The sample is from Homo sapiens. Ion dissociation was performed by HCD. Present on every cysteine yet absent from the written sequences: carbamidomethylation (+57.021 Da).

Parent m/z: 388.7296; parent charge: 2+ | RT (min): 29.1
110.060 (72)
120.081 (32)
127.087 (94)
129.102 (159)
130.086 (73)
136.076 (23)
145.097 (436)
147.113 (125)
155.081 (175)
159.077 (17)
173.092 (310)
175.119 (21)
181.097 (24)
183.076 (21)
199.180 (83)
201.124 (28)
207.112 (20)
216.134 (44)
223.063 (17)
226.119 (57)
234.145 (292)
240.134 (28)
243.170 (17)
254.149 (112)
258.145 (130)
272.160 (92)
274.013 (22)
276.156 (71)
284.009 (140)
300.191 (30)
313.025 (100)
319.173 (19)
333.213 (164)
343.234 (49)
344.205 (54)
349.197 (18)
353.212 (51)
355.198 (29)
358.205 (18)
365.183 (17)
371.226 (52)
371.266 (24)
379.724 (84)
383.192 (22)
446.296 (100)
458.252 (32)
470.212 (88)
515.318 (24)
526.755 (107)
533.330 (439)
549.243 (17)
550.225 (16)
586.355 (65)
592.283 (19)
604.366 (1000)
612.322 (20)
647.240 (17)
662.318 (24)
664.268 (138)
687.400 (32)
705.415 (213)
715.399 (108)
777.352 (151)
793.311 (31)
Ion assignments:
| m/z | ion |
|---|---|
| 147.113 | y1 +K |
| 234.145 | y2 +S |
| 333.213 | y3 +V |
| 446.296 | y4 +L |
| 533.330 | y5 +S |
| 604.366 | y6 +A |
| 705.415 | y7 +T |
| 353.212 | y7 2+ |
| 173.092 | b2 +AT |
| 129.102 | y1-H2O |
| 130.086 | y1-NH3 |
| 515.318 | y5-H2O |
| 586.355 | y6-H2O |
| 687.400 | y7-H2O |
| 344.205 | y7-H2O 2+ |
| 155.081 | b2-H2O |
| 226.119 | b3-H2O |
| 145.097 | a2 |
| 216.134 | a3 |
| 379.724 | p-H2O 2+ |
| 159.077 | int AS |
| 201.124 | int SL |
| 254.149 | int ASL-H2O |
| 272.160 | int ASL |
| 300.191 | int SLV |
Putative IDs:
  ATASLVSK, very high, 99%
Mods: none
Elemental formula: C33H61N9O12
Calculated monoisotopic mass: 775.4440 Da
Share of listed intensity explained: 68%
Backbone bonds with an ion: 7 of 7
Species: Homo sapiens